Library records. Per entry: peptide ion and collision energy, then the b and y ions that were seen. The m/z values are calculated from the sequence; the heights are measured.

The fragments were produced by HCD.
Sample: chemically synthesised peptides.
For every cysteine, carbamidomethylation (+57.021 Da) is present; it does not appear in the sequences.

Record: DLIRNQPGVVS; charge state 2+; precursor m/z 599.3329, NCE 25
106.050 2 y1
205.118 54 y2
229.118 9 b2
342.202 3 b3
370.706 5 b6++
419.233 4 b7++
447.743 48 b8++
458.261 25 y5
497.277 73 b9++
498.303 3 b4
546.812 16 b10++
612.346 2 b5
740.405 47 b6
856.464 5 y8
894.479 36 b8
969.548 2 y9
993.548 100 b9
1092.616 2 b10

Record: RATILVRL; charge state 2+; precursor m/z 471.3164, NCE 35
132.102 17 y1
228.146 5 b2
278.184 4 b5++
288.203 8 y2
327.719 3 b6++
329.193 6 b3
387.271 11 y3
393.266 10 y7++
405.769 63 b7++
442.277 65 b4
500.355 20 y4
555.361 100 b5
613.440 12 y5
654.430 51 b6
714.487 26 y6
785.524 33 y7

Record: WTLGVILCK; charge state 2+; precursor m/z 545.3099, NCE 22
147.113 7 y1
288.134 57 b2
307.143 21 y2
401.218 3 b3
401.746 6 y7++
420.228 27 y3
458.240 2 b4
533.312 38 y4
557.308 9 b5
632.380 12 y5
670.392 5 b6
689.401 60 y6
802.486 100 y7
903.533 25 y8

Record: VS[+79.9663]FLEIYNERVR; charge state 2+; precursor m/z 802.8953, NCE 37
175.119 100 y1
274.187 23 y2
418.722 6 y6++
430.288 31 y3
475.264 61 y7++
539.786 15 y8++
559.331 11 y4
596.328 18 y9++
669.862 18 y10++
673.374 15 y5
836.437 47 y6
949.521 33 y7
1078.564 32 y8
1191.648 15 y9

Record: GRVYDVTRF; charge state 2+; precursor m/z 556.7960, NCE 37
166.086 7 y1
214.130 16 b2
313.198 4 b3
322.187 4 y2
396.206 2 b7++
423.235 5 y3
474.257 14 b8++
476.262 5 b4
522.303 54 y4
528.285 2 y8++
591.289 100 b5
637.330 23 y5
690.357 27 b6
791.405 14 b7
800.394 38 y6
899.462 30 y7

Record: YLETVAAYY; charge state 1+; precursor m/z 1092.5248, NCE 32
182.081 4 y1
277.155 100 b2
345.145 20 y2
406.197 48 b3
416.182 2 y3
507.245 29 b4
586.287 3 y5
606.313 7 b5
677.350 8 b6
748.388 4 b7

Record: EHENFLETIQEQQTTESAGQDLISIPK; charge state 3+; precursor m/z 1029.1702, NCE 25
244.166 100 y2
357.250 8 y3
444.282 33 y4
557.366 8 y5
657.263 8 b5
770.347 17 b6
813.873 17 b13++
864.397 17 b14++
899.389 17 b7
970.557 50 y9
986.995 17 y18++
1000.437 17 b8
1041.594 33 y10
1113.521 25 b9
1128.626 50 y11
1241.580 25 b10
1257.668 25 y12
1265.072 8 b22++
1358.716 17 y13
1370.622 17 b11
1459.764 25 y14

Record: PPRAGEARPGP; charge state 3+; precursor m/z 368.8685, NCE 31
116.071 6 y1
173.092 4 y2
195.113 2 b2
270.145 9 y3
351.214 3 b3
377.696 1 y8++
422.251 1 b4
426.246 3 y4
455.746 9 y9++
479.272 3 b5
495.267 3 b10++
497.283 11 y5
504.273 100 y10++
608.315 2 b6
626.326 1 y6
683.347 3 y7
754.384 9 y8

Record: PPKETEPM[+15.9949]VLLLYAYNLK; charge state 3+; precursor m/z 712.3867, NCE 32
147.113 6 y1
260.197 8 y2
277.153 5 b5++
323.208 5 b3
374.240 24 y3
452.250 4 b4
463.718 78 b8++
513.252 96 b9++
537.303 30 y4
553.298 5 b5
569.794 59 b10++
608.340 47 y5
626.336 23 b11++
682.341 27 b6
682.878 5 b12++
764.410 2 b13++
771.404 100 y6
779.393 4 b7
884.488 89 y7
926.429 18 b8
997.572 80 y8
1025.497 23 b9
1110.656 27 y9
1138.581 10 b10
1209.724 10 y10
1251.665 6 b11